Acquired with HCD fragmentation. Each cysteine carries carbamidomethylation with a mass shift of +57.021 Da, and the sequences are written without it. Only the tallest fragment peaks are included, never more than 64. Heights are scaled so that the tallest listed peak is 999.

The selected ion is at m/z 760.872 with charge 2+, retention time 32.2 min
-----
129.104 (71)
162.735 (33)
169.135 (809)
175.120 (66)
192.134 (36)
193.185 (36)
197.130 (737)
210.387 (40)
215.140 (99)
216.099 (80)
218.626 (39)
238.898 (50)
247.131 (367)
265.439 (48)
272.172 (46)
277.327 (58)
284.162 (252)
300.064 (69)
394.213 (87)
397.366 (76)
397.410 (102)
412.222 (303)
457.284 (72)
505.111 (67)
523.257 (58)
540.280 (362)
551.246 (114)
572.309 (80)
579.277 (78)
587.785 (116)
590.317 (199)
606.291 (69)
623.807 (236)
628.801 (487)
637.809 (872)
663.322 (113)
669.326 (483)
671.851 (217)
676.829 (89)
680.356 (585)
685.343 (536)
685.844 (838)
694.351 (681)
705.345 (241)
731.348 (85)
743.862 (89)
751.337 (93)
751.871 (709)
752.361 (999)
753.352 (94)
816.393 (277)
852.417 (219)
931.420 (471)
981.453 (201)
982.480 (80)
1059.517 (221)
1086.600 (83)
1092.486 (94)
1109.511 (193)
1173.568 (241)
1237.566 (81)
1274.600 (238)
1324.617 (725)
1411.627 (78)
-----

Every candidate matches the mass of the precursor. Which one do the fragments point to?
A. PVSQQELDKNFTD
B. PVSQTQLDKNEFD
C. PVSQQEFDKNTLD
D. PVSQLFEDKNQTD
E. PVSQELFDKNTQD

Selected: C, PVSQQEFDKNTLD.

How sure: 0.99
Annotated peaks:
mz,ion
169.135,a2
197.130,b2
215.140,int(TL)
216.099,int(SQ)
247.131,y2
284.162,b3
394.213,b4-H2O
412.222,b4
523.257,b5-NH3
540.280,b5
572.309,y5-H2O
590.317,y5
628.801,b11-H2O++
637.809,b11++
669.326,b6
685.343,b12-H2O++
685.844,b12-NH3++
694.351,b12++
705.345,y6
751.871,precursor-H2O++
752.361,precursor-NH3++
816.393,b7
852.417,y7
931.420,b8
981.453,y8
1059.517,b9
1092.486,y9-NH3
1109.511,y9
1173.568,b10
1237.566,y10
1274.600,b11
1324.617,y11